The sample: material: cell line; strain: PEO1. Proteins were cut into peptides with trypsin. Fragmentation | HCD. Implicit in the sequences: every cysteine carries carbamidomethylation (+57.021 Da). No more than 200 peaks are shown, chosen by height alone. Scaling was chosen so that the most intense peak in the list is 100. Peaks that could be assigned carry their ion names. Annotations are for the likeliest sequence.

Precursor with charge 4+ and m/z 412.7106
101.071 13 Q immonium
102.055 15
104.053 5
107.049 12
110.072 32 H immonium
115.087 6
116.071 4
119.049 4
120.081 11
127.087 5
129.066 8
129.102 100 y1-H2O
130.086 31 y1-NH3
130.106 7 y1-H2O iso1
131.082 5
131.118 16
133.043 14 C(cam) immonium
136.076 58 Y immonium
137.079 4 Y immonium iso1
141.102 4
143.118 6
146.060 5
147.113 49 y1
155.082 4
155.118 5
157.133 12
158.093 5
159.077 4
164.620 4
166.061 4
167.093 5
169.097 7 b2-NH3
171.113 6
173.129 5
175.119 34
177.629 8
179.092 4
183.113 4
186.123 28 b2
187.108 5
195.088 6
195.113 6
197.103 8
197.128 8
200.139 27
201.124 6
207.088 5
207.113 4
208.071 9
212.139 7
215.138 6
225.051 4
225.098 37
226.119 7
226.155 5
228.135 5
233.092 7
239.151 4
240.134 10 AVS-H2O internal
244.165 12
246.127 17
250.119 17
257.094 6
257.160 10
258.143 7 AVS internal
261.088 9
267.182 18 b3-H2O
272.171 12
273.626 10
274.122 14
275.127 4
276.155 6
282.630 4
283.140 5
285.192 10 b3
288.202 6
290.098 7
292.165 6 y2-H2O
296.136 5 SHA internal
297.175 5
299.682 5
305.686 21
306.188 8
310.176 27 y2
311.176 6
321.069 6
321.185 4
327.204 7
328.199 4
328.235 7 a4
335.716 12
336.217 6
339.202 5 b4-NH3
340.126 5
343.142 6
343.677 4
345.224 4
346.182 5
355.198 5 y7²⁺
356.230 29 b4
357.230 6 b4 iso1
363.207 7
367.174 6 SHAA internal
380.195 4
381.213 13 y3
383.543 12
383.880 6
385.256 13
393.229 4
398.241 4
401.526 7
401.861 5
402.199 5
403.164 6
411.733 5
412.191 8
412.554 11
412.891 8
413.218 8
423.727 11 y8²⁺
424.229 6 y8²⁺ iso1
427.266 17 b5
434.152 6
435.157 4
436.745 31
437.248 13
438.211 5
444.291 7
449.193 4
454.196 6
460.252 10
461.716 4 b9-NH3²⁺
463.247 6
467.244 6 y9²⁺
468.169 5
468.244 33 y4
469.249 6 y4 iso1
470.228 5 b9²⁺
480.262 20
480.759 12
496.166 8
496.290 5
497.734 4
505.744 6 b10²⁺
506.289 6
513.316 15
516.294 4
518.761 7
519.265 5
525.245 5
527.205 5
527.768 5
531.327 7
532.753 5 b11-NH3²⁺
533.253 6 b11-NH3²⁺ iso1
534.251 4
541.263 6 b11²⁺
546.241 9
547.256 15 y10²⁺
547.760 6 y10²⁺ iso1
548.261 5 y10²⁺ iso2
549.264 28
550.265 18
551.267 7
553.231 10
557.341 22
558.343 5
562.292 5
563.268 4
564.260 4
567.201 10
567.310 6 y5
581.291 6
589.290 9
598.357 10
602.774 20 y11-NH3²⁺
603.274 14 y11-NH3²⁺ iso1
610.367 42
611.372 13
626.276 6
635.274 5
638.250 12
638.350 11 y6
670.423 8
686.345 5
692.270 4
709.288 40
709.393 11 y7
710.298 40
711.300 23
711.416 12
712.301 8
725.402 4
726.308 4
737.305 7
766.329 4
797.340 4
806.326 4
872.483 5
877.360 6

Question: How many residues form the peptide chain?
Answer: The peptide has 16 residues.

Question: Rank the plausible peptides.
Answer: GKVAAQCSHAAVSAYK
Match probability: 99%

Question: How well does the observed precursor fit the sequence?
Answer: The calculated m/z is 412.7122, so the error is -4.0 ppm.